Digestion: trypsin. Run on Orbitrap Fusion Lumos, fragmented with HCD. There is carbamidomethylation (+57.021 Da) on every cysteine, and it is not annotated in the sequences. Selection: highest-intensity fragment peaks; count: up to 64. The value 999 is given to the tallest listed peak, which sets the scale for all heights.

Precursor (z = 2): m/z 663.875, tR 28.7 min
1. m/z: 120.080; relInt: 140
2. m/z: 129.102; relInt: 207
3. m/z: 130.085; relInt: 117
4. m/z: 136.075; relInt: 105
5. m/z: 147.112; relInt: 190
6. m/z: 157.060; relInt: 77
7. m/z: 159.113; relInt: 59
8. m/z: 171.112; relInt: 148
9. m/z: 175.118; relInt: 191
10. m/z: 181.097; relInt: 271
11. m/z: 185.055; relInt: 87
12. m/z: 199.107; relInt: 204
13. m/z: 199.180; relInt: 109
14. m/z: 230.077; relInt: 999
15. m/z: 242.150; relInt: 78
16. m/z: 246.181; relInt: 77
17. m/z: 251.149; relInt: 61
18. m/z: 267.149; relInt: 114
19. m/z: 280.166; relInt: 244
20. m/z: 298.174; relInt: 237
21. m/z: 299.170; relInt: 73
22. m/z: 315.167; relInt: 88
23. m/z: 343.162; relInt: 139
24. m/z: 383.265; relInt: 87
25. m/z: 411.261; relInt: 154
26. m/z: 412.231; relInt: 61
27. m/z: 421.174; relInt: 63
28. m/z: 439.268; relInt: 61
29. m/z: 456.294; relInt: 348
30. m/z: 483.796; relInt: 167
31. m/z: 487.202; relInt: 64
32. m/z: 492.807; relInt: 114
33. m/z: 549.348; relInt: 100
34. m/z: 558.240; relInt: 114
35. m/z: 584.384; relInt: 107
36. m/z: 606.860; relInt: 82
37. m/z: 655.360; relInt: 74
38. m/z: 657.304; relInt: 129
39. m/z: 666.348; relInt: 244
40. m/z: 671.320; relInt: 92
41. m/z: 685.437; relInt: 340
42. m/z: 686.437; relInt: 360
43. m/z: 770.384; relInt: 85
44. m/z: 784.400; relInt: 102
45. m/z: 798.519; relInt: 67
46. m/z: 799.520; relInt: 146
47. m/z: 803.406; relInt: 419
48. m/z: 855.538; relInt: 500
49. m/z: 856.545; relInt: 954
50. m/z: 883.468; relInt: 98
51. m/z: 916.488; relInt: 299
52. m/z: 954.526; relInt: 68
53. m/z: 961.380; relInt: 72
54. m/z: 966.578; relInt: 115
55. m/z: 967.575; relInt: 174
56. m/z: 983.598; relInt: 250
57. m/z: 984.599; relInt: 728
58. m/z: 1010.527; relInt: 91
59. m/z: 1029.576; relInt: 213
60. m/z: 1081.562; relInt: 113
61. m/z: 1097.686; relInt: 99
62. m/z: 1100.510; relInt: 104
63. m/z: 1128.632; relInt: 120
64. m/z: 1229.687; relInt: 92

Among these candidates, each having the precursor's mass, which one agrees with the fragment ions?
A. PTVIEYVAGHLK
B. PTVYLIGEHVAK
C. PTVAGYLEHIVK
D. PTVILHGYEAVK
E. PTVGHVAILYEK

D, which is PTVILHGYEAVK. Matching b and y ions: 8 for A, 7 for B, 8 for C, 13 for D and 6 for E.

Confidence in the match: 99%
Interpreted peaks: 147.112 -> y1 | 246.181 -> y2 | 666.348 -> y6 | 803.406 -> y7 | 916.488 -> y8 | 1029.576 -> y9 | 1128.632 -> y10 | 1229.687 -> y11 | 199.107 -> b2 | 298.174 -> b3 | 411.261 -> b4 | 1010.527 -> b9 | 1081.562 -> b10 | 129.102 -> y1-18 | 130.085 -> y1-17 | 181.097 -> b2-18 | 280.166 -> b3-18 | 171.112 -> a2 | 383.265 -> a4 | 655.360 -> p-17^2+ | 421.174 -> GYEA internal | 136.075 -> immonium Y